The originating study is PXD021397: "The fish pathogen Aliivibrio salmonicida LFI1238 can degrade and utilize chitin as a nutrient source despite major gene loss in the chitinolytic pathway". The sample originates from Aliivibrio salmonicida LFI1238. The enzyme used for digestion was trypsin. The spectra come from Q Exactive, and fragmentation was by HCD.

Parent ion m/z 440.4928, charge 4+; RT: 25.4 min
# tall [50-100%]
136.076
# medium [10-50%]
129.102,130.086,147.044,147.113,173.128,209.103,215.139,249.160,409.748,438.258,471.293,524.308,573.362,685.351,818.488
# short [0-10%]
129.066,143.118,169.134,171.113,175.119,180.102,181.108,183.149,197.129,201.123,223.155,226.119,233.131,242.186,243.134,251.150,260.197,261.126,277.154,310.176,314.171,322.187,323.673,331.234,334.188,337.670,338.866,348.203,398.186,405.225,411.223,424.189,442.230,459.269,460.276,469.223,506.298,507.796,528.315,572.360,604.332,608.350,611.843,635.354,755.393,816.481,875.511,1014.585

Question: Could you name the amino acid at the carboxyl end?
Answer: Lysine, symbol K.

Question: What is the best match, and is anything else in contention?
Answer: YIM[+15.9949]LHAPTDKLEAIK
Est. probability: 99%

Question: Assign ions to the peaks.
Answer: 129.102 = y1-H2O | 130.086 = y1-NH3 | 136.076 = Imm-Y | 147.113 = y1 | 242.186 = y2-H2O | 249.160 = a2 | 260.197 = y2 | 277.154 = b2 | 314.171 = internal-LEA | 322.187 = internal-LHA | 331.234 = y3 | 337.670 = b5 2+ | 338.866 = y9 3+ | 398.186 = internal-M[+15.9949]LH | 424.189 = b3 | 442.230 = internal-PTDK | 459.269 = y8 2+ | 460.276 = y4 | 469.223 = internal-M[+15.9949]LHA | 507.796 = y9 2+ | 573.362 = y5 | 611.843 = y11 2+ | 816.481 = y7 | 1014.585 = y9